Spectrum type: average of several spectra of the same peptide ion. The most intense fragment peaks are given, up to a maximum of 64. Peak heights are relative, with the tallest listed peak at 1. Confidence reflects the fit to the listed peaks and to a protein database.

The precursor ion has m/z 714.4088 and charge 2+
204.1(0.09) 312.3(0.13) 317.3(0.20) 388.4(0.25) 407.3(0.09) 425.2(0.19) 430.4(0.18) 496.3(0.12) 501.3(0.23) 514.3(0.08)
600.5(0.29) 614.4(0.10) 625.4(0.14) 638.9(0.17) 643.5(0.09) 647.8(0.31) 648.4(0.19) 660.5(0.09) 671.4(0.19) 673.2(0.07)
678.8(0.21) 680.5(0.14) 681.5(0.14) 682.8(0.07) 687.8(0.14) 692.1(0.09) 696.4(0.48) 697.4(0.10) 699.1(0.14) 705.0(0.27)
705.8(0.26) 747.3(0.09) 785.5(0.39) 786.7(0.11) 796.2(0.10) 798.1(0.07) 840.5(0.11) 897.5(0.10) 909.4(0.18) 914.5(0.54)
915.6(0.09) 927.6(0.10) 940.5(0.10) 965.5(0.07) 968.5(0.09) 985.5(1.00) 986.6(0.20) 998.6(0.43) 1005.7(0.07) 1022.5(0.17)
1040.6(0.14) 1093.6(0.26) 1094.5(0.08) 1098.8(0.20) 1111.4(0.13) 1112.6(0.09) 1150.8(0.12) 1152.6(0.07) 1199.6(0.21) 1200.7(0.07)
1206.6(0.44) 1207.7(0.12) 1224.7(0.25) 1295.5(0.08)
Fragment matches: 204.1 y2, 317.3 y3, 425.2 b4-H2O, 496.3 b5-H2O, 501.3 y5, 514.3 b5, 600.5 y12²⁺, 614.4 y6, 625.4 b6-H2O, 671.4 y7, 785.5 y8, 897.5 y9-NH3, 909.4 b9-H2O, 914.5 y9, 915.6 y9 13C, 927.6 b9, 968.5 y10-NH3, 985.5 y10, 986.6 y10 13C, 1022.5 b10-H2O, 1040.6 b10, 1093.6 b11-H2O, 1199.6 y12, 1200.7 y12 13C, 1206.6 b12-H2O, 1207.7 b12-H2O 13C, 1224.7 b12
Best match: EVTIAENGILALGK (almost certain, 99%)
Mods: none
Formula: C63H110N16O21
Calculated monoisotopic mass: 1426.8031 Da
Taxon: Schizosaccharomyces pombe

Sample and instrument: Sample species: Schizosaccharomyces pombe. Fragmented using CID. MS2 resolution: low (0.5 m/z tolerance).